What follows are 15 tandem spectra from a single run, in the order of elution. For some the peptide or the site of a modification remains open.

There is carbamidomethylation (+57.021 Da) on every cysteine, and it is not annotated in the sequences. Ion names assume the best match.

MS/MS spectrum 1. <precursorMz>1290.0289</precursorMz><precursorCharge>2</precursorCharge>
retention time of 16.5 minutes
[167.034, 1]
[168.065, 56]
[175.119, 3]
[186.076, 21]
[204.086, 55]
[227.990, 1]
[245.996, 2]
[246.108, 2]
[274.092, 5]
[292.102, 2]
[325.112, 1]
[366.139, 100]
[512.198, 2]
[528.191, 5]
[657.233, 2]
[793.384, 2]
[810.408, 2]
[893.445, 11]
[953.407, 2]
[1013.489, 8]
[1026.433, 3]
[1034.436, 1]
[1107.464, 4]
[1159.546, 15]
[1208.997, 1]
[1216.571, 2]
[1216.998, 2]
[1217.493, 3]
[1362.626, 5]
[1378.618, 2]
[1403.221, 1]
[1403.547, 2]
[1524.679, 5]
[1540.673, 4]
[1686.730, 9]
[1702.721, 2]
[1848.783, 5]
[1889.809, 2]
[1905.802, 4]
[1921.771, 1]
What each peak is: no ion series assigned
Top candidate: none found

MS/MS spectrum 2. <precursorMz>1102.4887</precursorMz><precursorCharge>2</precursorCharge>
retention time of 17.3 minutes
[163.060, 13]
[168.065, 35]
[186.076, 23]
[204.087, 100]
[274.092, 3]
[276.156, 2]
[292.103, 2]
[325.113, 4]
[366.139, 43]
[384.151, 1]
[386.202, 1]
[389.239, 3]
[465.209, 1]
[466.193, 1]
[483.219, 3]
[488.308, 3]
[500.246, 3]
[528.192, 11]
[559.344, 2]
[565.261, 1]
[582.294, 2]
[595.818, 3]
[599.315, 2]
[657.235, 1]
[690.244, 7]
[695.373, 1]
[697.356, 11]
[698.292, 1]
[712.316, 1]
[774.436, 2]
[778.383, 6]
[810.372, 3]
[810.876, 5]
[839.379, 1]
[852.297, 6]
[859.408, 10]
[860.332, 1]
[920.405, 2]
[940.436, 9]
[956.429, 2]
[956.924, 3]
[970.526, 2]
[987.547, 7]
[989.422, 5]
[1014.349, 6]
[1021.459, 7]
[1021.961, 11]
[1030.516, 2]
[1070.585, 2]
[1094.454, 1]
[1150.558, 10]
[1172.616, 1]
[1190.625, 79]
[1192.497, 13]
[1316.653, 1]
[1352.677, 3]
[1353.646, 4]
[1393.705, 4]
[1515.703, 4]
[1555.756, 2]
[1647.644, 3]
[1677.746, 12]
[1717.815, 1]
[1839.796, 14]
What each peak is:
  168.065 HexNAc-2H2O
  186.076 HexNAc-H2O
  204.087 HexNAc
  276.156 y2
  366.139 HexHexNAc
  386.202 internal NTAV
  389.239 y3
  483.219 b5-17
  488.308 y4
  500.246 b5
  528.192 Hex2HexNAc
  559.344 y5
  595.818 Y1(2+)
  599.315 b6
  695.373 b7-17
  697.356 Y2(2+)
  774.436 y7
  778.383 Y3(2+)
  859.408 Y4(2+)
  940.436 Y5(2+)
  987.547 Y0
  1190.625 Y1
  1393.705 Y2
  1555.756 Y3
  1717.815 Y4
Top candidate: VNNTAVIEK, glycosylated (about 1216 Da of glycan, composition uncertain) (highly likely)

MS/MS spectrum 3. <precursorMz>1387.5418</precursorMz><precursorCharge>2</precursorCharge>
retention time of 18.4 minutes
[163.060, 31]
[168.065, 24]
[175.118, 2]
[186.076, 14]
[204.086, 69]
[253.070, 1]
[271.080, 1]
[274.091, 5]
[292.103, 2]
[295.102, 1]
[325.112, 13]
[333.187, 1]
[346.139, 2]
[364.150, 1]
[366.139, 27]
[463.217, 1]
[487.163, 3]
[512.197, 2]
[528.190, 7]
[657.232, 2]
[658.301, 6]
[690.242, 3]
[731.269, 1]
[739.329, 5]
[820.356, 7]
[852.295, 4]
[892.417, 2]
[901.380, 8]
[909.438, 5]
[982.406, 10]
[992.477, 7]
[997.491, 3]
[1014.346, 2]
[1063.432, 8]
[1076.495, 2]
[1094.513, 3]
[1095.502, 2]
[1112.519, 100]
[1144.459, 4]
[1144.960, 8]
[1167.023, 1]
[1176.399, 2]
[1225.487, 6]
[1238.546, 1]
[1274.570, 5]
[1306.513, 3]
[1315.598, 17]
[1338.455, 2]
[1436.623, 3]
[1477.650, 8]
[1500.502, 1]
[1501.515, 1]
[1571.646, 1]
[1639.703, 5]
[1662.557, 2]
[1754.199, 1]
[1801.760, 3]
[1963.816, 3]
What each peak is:
  168.065 HexNAc-2H2O
  175.118 y1
  186.076 HexNAc-H2O
  204.086 HexNAc
  333.187 y3
  346.139 b3-18
  364.150 b3
  366.139 HexHexNAc
  463.217 b4
  528.190 Hex2HexNAc
  658.301 Y2(2+)
  739.329 Y3(2+)
  820.356 Y4(2+)
  901.380 Y5(2+)
  909.438 Y0
  1112.519 Y1
  1315.598 Y2
  1477.650 Y3
  1639.703 Y4
  1801.760 Y5
Top candidate: DTFVNASR, glycosylated (about 1865 Da of glycan, composition uncertain) (highly likely)

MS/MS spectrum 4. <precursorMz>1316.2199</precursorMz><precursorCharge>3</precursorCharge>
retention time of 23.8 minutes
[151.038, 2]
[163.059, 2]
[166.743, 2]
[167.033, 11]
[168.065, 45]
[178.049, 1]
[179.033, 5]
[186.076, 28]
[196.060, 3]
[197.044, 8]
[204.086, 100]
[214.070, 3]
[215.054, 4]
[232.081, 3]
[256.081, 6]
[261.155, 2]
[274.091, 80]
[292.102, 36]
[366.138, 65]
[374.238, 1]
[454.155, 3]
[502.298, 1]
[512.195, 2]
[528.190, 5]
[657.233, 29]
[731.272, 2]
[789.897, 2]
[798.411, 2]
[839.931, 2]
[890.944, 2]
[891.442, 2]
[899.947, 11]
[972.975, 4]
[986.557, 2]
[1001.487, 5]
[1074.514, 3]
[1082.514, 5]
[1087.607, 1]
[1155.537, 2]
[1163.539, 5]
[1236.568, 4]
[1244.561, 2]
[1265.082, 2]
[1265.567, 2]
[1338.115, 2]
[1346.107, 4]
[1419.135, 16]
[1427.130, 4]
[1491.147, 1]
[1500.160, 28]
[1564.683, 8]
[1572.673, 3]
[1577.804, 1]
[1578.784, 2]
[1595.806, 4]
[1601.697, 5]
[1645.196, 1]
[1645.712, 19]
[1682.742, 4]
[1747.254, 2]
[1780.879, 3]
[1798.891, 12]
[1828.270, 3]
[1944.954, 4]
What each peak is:
  168.065 HexNAc-2H2O
  186.076 HexNAc-H2O
  204.086 HexNAc
  261.155 y2
  274.091 NeuAc-H2O
  292.102 NeuAc
  366.138 HexHexNAc
  374.238 y3
  502.298 y4
  512.195 HexHexNAcFuc
  528.190 Hex2HexNAc
  657.233 HexHexNAcNeuAc
  798.411 Y0(2+)
  899.947 Y1(2+)
  972.975 Y1+Fuc(2+)
  986.557 y10
  1001.487 Y2(2+)
  1074.514 Y2+Fuc(2+)
  1082.514 Y3(2+)
  1087.607 y11
  1163.539 Y4(2+)
  1244.561 Y5(2+)
  1595.806 Y0
  1798.891 Y1
  1944.954 Y1+Fuc
Top candidate: EAGN[Glycan:HexNAc4Hex5Fuc1NeuAc2]HTSGAGLVQINK (highly likely)
Modifications: an N-glycan of composition HexNAc4Hex5Fuc1NeuAc2 on N4
Chemical formula: C156H256N28O89
Bond coverage: 5 of 15

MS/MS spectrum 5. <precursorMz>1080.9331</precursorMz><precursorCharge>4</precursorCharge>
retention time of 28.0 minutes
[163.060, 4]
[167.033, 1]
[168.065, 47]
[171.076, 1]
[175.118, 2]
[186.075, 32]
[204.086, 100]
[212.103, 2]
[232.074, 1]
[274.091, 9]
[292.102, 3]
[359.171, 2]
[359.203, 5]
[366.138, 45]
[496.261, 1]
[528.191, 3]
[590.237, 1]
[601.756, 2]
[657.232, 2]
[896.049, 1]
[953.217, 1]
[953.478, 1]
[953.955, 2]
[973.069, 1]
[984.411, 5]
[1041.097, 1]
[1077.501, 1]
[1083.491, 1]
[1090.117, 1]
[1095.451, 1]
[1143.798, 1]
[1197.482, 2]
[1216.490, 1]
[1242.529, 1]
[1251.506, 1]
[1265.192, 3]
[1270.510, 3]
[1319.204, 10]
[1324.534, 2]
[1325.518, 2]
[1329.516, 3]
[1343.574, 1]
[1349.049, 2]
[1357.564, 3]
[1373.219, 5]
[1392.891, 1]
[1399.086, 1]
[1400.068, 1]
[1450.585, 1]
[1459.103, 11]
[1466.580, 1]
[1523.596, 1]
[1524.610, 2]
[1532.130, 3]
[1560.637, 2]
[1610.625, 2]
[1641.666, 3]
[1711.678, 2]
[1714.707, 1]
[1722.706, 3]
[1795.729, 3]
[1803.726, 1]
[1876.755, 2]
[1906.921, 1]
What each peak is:
  168.065 HexNAc-2H2O
  175.118 y1
  186.075 HexNAc-H2O
  204.086 HexNAc
  212.103 internal PN
  232.074 b2
  359.171 internal PNF
  359.203 y3
  366.138 HexHexNAc
  496.261 y4
  528.191 Hex2HexNAc
  590.237 b5
  973.069 Y1(3+)
  984.411 y8
  1095.451 y9-17
  1270.510 b22(2+)
  1329.516 y11
  1357.564 Y0(2+)
  1459.103 Y1(2+)
  1466.580 y12
  1523.596 y13
  1524.610 y13 13C
  1532.130 Y1+Fuc(2+)
  1560.637 Y2(2+)
  1610.625 y14
  1641.666 Y3(2+)
  1711.678 y15
  1722.706 Y4(2+)
  1803.726 Y5(2+)
Top candidate: CAPNFWNLTSGHGCQPCACHPSR, glycosylated (about 1607 Da of glycan, composition uncertain) (highly likely)

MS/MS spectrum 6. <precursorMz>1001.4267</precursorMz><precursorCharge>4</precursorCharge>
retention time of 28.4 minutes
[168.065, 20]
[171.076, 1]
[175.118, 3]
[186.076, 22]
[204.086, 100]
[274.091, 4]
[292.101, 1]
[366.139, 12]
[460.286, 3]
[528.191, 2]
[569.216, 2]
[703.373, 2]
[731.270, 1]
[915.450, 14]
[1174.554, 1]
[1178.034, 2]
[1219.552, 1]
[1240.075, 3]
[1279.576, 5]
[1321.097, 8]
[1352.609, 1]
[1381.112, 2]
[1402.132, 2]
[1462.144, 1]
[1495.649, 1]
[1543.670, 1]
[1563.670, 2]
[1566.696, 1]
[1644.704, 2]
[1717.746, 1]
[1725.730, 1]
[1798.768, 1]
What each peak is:
  168.065 HexNAc-2H2O
  175.118 y1
  186.076 HexNAc-H2O
  204.086 HexNAc
  366.139 HexHexNAc
  460.286 y4
  528.191 Hex2HexNAc
  703.373 y6
  915.450 y8
  1174.554 y10
  1178.034 Y0(2+)
  1279.576 Y1(2+)
  1352.609 Y1+Fuc(2+)
  1381.112 Y2(2+)
  1462.144 Y3(2+)
  1495.649 y13
  1566.696 y14
Top candidate: GLTFQQNASSM[Oxidation]CVPDQDTAIR carrying about 1648 Da of N-glycan of unsettled composition (highly likely)

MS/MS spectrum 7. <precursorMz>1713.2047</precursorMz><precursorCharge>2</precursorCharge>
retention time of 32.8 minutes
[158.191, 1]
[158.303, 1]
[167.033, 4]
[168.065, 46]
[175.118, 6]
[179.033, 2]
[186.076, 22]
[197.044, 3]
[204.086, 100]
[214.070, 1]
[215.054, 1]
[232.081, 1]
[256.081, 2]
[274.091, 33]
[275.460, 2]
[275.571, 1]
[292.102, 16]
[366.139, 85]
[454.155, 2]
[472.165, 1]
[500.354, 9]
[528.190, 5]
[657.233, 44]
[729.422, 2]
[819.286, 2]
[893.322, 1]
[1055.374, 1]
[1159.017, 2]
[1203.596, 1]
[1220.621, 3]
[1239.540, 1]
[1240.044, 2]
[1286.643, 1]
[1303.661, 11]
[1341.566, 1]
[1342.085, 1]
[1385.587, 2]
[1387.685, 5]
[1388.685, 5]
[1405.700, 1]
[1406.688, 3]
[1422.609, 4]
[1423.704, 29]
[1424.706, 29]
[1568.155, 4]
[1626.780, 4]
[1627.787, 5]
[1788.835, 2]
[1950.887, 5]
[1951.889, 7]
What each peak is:
  168.065 HexNAc-2H2O
  175.118 y1
  186.076 HexNAc-H2O
  204.086 HexNAc
  274.091 NeuAc-H2O
  292.102 NeuAc
  366.139 HexHexNAc
  500.354 y4
  528.190 Hex2HexNAc
  657.233 HexHexNAcNeuAc
  729.422 y6
  1220.621 Y0
  1423.704 Y1
  1424.706 Y1 13C
  1626.780 Y2
  1627.787 Y2 13C
  1788.835 Y3
  1950.887 Y4
  1951.889 Y4 13C
Top candidate: N[Glycan:HexNAc4Hex5NeuAc2]FTENDLLVR (highly likely)
Modifications: an N-glycan of composition HexNAc4Hex5NeuAc2 on N1
Chemical formula: C137H221N21O79
Bond coverage: 3 of 9

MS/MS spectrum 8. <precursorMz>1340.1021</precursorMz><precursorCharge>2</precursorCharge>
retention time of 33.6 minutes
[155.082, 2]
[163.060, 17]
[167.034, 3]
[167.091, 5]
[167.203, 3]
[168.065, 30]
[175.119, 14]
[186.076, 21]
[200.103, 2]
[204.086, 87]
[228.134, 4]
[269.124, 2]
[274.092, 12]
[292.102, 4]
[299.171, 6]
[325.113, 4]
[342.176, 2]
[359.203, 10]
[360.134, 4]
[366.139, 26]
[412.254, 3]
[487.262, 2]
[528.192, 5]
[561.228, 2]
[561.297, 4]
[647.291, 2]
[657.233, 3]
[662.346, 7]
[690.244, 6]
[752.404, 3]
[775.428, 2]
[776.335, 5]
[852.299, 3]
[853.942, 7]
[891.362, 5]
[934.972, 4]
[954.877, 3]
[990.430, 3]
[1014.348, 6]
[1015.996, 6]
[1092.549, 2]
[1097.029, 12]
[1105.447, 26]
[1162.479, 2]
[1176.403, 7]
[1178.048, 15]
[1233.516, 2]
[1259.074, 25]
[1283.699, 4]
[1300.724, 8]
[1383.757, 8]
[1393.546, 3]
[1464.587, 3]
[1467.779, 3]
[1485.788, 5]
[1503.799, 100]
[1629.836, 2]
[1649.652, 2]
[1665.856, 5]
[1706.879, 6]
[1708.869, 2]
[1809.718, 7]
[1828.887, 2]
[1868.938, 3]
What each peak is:
  168.065 HexNAc-2H2O
  175.119 y1
  186.076 HexNAc-H2O
  204.086 HexNAc
  228.134 b2
  299.171 b3
  366.139 HexHexNAc
  412.254 b4
  528.192 Hex2HexNAc
  561.297 y5
  662.346 y6
  752.404 Y1(2+)
  775.428 y7
  853.942 Y2(2+)
  934.972 Y3(2+)
  1015.996 Y4(2+)
  1097.029 Y5(2+)
  1300.724 Y0
  1503.799 Y1
  1706.879 Y2
  1868.938 Y3
Top candidate: LNAINITSALDR carrying about 1378 Da of N-glycan of unsettled composition (highly likely)

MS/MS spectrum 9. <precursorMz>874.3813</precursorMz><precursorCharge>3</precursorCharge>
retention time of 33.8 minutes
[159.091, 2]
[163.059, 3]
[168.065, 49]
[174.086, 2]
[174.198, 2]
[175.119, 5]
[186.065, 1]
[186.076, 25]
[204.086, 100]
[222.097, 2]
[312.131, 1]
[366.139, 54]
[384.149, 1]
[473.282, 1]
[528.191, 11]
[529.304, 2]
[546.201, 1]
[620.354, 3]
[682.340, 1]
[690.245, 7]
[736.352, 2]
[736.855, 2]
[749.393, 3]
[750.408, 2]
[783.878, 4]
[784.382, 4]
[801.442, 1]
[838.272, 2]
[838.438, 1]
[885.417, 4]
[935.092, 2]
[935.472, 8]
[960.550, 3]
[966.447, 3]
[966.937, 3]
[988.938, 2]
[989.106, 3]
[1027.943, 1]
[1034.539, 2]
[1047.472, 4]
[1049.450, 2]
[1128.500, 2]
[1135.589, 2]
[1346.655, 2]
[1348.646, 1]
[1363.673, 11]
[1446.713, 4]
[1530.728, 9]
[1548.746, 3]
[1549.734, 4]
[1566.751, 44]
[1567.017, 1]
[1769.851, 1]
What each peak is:
  159.091 immonium W
  168.065 HexNAc-2H2O
  175.119 y1
  186.076 HexNAc-H2O
  204.086 HexNAc
  312.131 b3-18
  366.139 HexHexNAc
  473.282 y4
  528.191 Hex2HexNAc
  620.354 y5
  682.340 Y0(2+)
  749.393 y6
  783.878 Y1(2+)
  784.382 Y1(2+) 13C
  885.417 Y2(2+)
  935.472 y7
  966.447 Y3(2+)
  1034.539 y8
  1047.472 Y4(2+)
  1128.500 Y5(2+)
  1135.589 y9
  1363.673 Y0
  1566.751 Y1
Top candidate: N[Glycan:HexNAc3Hex4]NTVWEFANIR (highly likely)
Modifications: an N-glycan of composition HexNAc3Hex4 on N1
Chemical formula: C109H169N21O53
Bond coverage: 7 of 10

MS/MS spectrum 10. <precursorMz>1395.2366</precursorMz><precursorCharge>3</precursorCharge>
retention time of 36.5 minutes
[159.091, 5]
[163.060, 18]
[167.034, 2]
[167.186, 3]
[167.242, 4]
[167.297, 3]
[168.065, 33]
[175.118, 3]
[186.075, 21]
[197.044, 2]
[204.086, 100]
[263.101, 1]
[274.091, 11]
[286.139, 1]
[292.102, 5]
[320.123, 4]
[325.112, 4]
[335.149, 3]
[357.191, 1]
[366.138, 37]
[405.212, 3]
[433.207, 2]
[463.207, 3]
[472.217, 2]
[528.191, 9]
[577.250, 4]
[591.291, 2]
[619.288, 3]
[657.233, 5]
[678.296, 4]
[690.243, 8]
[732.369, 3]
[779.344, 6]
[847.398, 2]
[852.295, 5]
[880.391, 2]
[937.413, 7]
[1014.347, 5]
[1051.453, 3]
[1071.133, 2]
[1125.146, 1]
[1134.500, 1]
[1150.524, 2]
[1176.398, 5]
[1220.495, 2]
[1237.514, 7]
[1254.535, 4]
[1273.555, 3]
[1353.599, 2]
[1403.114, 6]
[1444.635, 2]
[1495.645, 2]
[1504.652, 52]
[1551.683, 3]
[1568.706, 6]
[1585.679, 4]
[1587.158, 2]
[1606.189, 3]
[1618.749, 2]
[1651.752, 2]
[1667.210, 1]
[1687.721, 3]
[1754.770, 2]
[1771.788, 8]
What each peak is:
  159.091 immonium W
  168.065 HexNAc-2H2O
  175.118 y1
  186.075 HexNAc-H2O
  204.086 HexNAc
  263.101 b2
  286.139 internal DGL
  320.123 b3
  335.149 y2
  357.191 internal GLW
  366.138 HexHexNAc
  405.212 a4
  433.207 b4
  463.207 y3
  472.217 internal DGLW
  528.191 Hex2HexNAc
  577.250 y4
  591.291 a5
  619.288 b5
  678.296 y5
  732.369 b6
  779.344 y6
  847.398 b7
  880.391 y7
  937.413 y8
  1051.453 y9
  1071.133 Y2(3+)
  1125.146 Y3(3+)
  1150.524 y10
  1220.495 b10-17
  1237.514 b10
  1403.114 Y0(2+)
  1444.635 b13-64
  1504.652 Y1(2+)
  1551.683 y14-17
  1568.706 y14
  1606.189 Y2(2+)
  1754.770 b15
Top candidate: FDGLWIDM[Oxidation]NEPSSFVNGTTTNQCR carrying about 1378 Da of N-glycan of unsettled composition (highly likely)

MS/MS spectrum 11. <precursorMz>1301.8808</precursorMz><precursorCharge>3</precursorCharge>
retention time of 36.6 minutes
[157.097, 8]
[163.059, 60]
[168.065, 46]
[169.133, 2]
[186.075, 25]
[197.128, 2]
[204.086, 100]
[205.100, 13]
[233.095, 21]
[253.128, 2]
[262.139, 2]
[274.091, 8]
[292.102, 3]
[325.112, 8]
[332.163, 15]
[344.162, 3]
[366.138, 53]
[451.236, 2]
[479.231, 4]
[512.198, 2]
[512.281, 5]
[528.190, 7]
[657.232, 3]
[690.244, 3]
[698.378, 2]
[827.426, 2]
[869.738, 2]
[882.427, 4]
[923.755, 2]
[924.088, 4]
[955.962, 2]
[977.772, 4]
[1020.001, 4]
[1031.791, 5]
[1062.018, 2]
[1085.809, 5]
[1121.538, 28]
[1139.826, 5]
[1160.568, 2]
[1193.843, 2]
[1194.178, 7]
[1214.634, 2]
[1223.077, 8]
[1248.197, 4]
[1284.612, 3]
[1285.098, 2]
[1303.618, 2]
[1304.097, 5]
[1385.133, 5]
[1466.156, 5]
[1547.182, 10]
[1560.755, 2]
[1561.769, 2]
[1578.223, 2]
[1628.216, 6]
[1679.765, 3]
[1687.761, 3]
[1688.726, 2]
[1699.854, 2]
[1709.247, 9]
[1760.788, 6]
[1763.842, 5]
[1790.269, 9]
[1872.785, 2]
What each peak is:
  168.065 HexNAc-2H2O
  169.133 internal PV-28
  186.075 HexNAc-H2O
  197.128 internal PV
  204.086 HexNAc
  205.100 a2
  233.095 b2
  262.139 y2
  332.163 b3
  344.162 internal PVM[Oxidation]
  366.138 HexHexNAc
  451.236 a4
  479.231 b4
  512.281 y4
  528.190 Hex2HexNAc
  698.378 y6
  827.426 y7
  869.738 Y3(3+)
  923.755 Y4(3+)
  924.088 Y4(3+) 13C
  977.772 Y5(3+)
  1020.001 Y0(2+)
  1121.538 Y1(2+)
  1223.077 Y2(2+)
  1304.097 Y3(2+)
  1385.133 Y4(2+)
  1466.156 Y5(2+)
  1560.755 y13
  1561.769 y13 13C
Top candidate: TMVFPVM[Oxidation]YLNESVHIDK plus an N-glycan near 1865 Da; its composition is open (highly likely)

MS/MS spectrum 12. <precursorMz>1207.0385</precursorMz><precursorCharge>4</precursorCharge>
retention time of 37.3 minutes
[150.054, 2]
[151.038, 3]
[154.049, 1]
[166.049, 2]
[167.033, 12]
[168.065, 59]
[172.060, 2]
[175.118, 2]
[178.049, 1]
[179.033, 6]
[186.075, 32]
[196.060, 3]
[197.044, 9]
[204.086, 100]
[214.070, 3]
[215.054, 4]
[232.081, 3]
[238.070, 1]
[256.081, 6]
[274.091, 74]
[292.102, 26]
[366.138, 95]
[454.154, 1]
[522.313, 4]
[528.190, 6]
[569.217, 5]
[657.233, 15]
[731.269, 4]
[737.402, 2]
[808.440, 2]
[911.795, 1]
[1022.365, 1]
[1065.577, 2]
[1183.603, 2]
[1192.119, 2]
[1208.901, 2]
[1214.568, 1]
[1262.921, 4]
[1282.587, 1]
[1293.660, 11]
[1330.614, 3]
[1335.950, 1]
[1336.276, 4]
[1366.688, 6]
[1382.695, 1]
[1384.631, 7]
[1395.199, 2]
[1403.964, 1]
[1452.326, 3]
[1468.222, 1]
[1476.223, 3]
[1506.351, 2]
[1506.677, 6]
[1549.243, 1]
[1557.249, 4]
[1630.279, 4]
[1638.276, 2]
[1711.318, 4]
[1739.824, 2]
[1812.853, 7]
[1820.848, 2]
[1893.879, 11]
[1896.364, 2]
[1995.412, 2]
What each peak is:
  168.065 HexNAc-2H2O
  175.118 y1
  186.075 HexNAc-H2O
  204.086 HexNAc
  366.138 HexHexNAc
  522.313 y4
  528.190 Hex2HexNAc
  737.402 y6
  808.440 y7
  1065.577 y10
  1192.119 Y0(2+)
  1293.660 Y1(2+)
  1366.688 Y1+Fuc(2+)
  1395.199 Y2(2+)
  1468.222 Y2+Fuc(2+)
  1476.223 Y3(2+)
  1557.249 Y4(2+)
  1638.276 Y5(2+)
Top candidate: LGLSFNSISAVDNGSLANTPHLR, glycosylated (about 2442 Da of glycan, composition uncertain) (highly likely)

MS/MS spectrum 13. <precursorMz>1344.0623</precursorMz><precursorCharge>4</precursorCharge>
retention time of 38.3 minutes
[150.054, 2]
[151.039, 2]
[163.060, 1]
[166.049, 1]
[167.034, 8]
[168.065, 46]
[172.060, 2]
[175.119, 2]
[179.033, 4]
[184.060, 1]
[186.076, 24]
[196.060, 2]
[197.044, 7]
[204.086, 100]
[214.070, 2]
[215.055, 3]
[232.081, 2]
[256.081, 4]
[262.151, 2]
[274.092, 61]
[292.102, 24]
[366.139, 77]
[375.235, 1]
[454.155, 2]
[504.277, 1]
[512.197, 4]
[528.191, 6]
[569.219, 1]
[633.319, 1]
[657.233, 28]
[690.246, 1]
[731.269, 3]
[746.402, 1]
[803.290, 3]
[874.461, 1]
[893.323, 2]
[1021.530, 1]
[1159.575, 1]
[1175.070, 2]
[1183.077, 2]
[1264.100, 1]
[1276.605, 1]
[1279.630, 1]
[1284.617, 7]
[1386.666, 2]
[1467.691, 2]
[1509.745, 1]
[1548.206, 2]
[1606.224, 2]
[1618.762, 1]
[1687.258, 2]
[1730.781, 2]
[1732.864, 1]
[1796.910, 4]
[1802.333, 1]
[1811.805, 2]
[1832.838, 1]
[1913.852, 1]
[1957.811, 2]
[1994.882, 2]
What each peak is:
  168.065 HexNAc-2H2O
  175.119 y1
  186.076 HexNAc-H2O
  204.086 HexNAc
  262.151 y2
  274.092 NeuAc-H2O
  292.102 NeuAc
  366.139 HexHexNAc
  375.235 y3
  504.277 y4
  512.197 HexHexNAcFuc
  528.191 Hex2HexNAc
  633.319 y5
  657.233 HexHexNAcNeuAc
  746.402 y6
  874.461 y7
  1021.530 y8
  1183.077 Y0(2+)
  1279.630 y11
  1284.617 Y1(2+)
  1548.206 Y4(2+)
Top candidate: AALAAFNAQNN[Glycan:HexNAc5Hex6Fuc1NeuAc3]GSNFQLEEISR isolated at M+1 (highly likely)
Modifications: an N-glycan of composition HexNAc5Hex6Fuc1NeuAc3 on N11
Chemical formula: C216H343N39O118
Bond coverage: 9 of 21

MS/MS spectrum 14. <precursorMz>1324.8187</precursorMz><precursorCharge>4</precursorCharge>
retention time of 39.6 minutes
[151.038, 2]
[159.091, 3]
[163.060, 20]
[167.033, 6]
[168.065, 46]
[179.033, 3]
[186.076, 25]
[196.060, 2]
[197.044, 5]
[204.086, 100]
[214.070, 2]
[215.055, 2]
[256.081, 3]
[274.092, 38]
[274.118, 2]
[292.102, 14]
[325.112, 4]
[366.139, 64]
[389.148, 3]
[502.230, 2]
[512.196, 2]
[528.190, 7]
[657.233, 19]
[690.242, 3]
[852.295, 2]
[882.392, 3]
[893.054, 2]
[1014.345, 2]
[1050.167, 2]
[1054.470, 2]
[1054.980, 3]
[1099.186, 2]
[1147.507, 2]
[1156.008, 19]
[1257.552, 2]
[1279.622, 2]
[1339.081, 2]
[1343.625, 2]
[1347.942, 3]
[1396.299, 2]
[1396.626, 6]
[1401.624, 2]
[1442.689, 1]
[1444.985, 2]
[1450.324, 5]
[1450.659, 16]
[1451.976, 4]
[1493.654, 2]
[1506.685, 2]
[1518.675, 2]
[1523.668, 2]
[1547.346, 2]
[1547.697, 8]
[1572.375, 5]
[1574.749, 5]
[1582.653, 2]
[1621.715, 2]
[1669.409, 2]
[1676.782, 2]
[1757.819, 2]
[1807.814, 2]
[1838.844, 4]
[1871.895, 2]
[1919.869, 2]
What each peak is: no ion series assigned
Top candidate: unassigned

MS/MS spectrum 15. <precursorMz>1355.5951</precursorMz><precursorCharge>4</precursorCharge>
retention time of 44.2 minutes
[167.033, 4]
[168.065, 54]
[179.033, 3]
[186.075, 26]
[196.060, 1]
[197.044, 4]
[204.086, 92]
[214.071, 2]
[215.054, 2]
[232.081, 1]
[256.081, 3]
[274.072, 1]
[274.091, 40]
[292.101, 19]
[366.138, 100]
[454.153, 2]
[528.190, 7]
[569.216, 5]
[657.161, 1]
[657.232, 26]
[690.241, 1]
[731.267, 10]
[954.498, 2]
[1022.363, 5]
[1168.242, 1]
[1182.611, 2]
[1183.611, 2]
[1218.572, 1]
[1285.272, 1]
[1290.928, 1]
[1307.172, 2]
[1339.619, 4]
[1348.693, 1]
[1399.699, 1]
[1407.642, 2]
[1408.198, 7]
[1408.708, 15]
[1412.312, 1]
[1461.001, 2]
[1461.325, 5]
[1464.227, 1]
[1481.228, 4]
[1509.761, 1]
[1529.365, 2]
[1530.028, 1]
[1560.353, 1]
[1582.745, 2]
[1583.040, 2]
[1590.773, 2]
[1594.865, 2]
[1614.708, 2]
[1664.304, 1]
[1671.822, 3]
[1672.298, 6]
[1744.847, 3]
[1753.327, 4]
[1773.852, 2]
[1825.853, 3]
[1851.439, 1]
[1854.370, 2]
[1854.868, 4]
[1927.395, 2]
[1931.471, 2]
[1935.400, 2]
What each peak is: no ion series assigned
Top candidate: no peptide assigned

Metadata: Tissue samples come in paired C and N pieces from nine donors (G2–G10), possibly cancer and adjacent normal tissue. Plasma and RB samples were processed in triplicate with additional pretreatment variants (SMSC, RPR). Digestion protease: trypsin. The experiment used HCD for fragmentation.